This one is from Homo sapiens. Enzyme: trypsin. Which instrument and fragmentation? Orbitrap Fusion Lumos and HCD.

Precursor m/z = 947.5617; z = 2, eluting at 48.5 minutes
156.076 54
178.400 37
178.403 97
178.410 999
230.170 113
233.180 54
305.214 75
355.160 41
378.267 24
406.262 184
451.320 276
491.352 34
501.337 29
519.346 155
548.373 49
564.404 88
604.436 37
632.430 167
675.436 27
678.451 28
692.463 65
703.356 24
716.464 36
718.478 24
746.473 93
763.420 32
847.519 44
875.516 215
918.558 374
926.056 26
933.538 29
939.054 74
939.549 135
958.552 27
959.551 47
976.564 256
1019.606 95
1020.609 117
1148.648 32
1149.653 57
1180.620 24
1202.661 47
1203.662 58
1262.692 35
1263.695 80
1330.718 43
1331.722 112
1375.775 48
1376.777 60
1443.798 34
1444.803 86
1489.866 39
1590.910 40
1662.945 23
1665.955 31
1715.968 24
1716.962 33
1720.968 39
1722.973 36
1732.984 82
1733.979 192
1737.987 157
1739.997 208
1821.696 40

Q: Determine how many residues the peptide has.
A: Number of residues: 11.

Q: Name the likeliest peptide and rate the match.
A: [+304.2071]-TLLNETPEQIK[+304.2071], confident

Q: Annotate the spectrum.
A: [(305.214, "cleaved tag"), (355.160, "internal PEQ"), (378.267, "a1"), (406.262, "b1"), (451.320, "y1"), (491.352, "a2"), (501.337, "b2-H2O"), (519.346, "b2"), (564.404, "y2"), (604.436, "a3"), (632.430, "b3"), (675.436, "y3-NH3"), (692.463, "y3"), (718.478, "a4"), (746.473, "b4"), (847.519, "a5"), (875.516, "b5"), (918.558, "y5"), (939.054, "p-NH3(2+)"), (939.549, "p-NH3(2+) M+1"), (958.552, "b6-H2O"), (976.564, "b6"), (1019.606, "y6"), (1020.609, "y6 M+1"), (1148.648, "y7"), (1202.661, "b8"), (1203.662, "b8 M+1"), (1262.692, "y8"), (1330.718, "b9"), (1375.775, "y9"), (1376.777, "y9 M+1"), (1443.798, "b10")]

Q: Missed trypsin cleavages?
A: Count: 0.

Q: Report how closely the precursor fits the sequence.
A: The mass error is +1.1 ppm, as the calculated m/z is 947.5607.

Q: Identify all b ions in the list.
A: b1, b2, b3, b4, b5, b6, b8, b9 and b10.

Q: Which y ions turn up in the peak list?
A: y1, y2, y3, y5, y6, y7, y8 and y9.